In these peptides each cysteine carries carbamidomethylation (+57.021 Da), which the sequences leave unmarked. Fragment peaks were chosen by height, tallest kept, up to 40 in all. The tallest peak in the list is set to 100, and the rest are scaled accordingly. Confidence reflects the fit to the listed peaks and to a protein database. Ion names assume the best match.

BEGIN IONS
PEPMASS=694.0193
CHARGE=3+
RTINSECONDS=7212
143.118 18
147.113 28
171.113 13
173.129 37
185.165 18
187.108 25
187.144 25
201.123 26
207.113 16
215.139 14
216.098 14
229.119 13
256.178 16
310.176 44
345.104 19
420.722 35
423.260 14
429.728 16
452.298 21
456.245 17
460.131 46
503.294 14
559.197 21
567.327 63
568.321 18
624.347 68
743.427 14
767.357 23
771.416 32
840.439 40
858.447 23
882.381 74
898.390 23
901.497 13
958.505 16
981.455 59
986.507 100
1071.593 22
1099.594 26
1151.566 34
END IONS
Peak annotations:
* 147.113 = y1
* 310.176 = y2
* 423.260 = y3
* 767.357 = y6
* 882.381 = y7
* 981.455 = y8
* 1151.566 = y10
* 256.178 = b2
* 452.298 = b4
* 567.327 = b5
* 624.347 = b6
* 771.416 = b7
* 858.447 = b8
* 429.728 = b8^2+
* 986.507 = b10
* 1099.594 = b11
* 840.439 = b8-H2O
* 420.722 = b8-H2O^2+
* 456.245 = b9-H2O^2+
* 958.505 = a10
* 1071.593 = a11
* 143.118 = internal GL-CO
* 171.113 = internal GL
* 201.123 = internal DI-CO
* 216.098 = internal SAG
* 229.119 = internal DI
* 345.104 = internal DDN
* 460.131 = internal DDND
Suggested sequence: RVPVDGFSAGLVDDNDIYK [99%]
Calculated monoisotopic mass: 2079.0273 Da
Error: +4.2 ppm
Taxon: Caenorhabditis elegans
Observed mass: 2079.036 Da

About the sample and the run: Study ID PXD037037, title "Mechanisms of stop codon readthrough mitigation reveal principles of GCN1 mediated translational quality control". Organisms in this study: Caenorhabditis elegans and Homo sapiens. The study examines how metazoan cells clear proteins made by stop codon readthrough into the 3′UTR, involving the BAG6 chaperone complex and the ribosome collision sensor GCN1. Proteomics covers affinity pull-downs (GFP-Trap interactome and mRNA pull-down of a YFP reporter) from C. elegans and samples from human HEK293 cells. Protease: trypsin. Spectra from Q Exactive HF, fragmentation method HCD.